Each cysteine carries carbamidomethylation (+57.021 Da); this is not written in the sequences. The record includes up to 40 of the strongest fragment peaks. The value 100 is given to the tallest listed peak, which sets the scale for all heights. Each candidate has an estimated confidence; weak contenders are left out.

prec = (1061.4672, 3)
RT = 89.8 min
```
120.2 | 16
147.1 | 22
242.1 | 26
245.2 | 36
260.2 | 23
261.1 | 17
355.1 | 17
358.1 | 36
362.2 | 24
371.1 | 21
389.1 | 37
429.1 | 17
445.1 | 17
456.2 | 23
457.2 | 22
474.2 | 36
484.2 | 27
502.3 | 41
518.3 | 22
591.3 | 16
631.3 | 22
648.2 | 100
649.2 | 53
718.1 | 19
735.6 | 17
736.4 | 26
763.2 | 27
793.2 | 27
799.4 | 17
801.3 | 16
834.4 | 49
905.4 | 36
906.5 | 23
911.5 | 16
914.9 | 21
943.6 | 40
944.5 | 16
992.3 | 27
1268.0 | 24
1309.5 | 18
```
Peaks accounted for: y1 (147.1) | y3 (362.2) | y5 (591.3) | y6 (648.2) | y7 (763.2) | y8 (834.4) | y9 (905.4) | y10 (992.3) | y16^2 (793.2) | y18^2 (914.9) | y19^2 (943.6) | b3 (260.2) | b4 (389.1) | b5 (502.3) | b3-H2O (242.1) | b4-H2O (371.1) | b5-H2O (484.2) | a5 (474.2) | y6-NH3 or b6-H2O (631.3) | b7 or y15^2 (736.4) | b25^2 or y25^2 (1268.0) | immonium F (120.2) | y9 M+1 (906.5)
Possible identities:
#1 GSDELFSTCVSNGPFIM(+15.99)SSSASAAN(+0.98)GNDSKK 98%
Modifications: oxidation on M17 and deamidation on N25
Chemical formula: C130H204N36O53S2
Theoretical neutral mass: 3181.3816 Da
Error: -0.6 ppm
Share of listed intensity explained: 65%
Bonds covered: 14 of 30
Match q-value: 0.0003
From protein: Polypyrimidine tract-binding protein 1 (Ptbp1, P17225)
Location: 15-45
Species: Mus musculus
Observed mass: 3181.380 Da

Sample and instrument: Sampled organism(s): Mus musculus. Recorded for this sample: material: foetal testis; time: embryonic day 16.5; genotype: wild type; treatment: benzonase; extract: anti-HA immunoprecipitation. The digestion used trypsin. Fragmentation: HCD; instrument: Orbitrap Fusion Lumos. Fragment masses are of low resolution, good to about 0.5 m/z.